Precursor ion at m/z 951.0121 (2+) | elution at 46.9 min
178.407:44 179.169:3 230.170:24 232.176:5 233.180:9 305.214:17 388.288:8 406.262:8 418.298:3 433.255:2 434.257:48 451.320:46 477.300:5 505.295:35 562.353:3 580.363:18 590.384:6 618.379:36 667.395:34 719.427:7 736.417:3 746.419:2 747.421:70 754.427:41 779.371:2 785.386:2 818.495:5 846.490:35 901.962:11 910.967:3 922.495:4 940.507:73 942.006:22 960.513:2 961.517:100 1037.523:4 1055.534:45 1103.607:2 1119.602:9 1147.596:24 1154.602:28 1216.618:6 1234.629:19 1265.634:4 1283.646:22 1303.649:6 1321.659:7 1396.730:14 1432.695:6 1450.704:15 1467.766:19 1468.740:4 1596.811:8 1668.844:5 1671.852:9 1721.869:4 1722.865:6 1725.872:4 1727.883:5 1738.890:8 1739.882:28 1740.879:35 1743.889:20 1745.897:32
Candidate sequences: {"[TMTpro]-EALEVDWSSEK[TMTpro]": "firm, 99%"}
Modifications: a TMTpro tag on the N-terminus and a TMTpro tag on K11; Mass error: +1.1 ppm; Bonds covered: 10 of 10; Protein: SUMO-activating enzyme subunit 1 (SAE1, Q9UBE0); Position in protein: 218-228; Taxon: Homo sapiens; Precursor neutral mass: 1900.010 Da; Order not fixed by the main ion series: none
Explained peaks: 305.214 intact tag, 406.262 a_1, 434.257 b_1, 451.320 y_1, 477.300 a_2, 505.295 b_2, 562.353 y_2-H2O, 580.363 y_2, 590.384 a_3, 618.379 b_3, 667.395 y_3, 719.427 a_4, 736.417 y_4-H2O, 747.421 b_4, 754.427 y_4, 818.495 a_5, 846.490 b_5, 922.495 y_5-H2O, 940.507 y_5, 942.006 prec-H2O²⁺, 961.517 b_6, 1037.523 y_6-H2O, 1055.534 y_6, 1119.602 a_7, 1147.596 b_7, 1154.602 y_7, 1216.618 b_8-H2O, 1234.629 b_8, 1265.634 y_8-H2O, 1283.646 y_8, 1303.649 b_9-H2O, 1321.659 b_9, 1396.730 y_9, 1432.695 b_10-H2O, 1450.704 b_10, 1467.766 y_10

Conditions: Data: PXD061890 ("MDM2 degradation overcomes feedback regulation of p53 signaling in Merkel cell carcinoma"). The sample originates from Homo sapiens. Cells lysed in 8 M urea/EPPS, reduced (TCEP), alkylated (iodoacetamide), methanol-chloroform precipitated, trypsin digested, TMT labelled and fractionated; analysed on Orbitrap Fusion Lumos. The sample was digested using trypsin. Instrument: Orbitrap Fusion Lumos, HCD.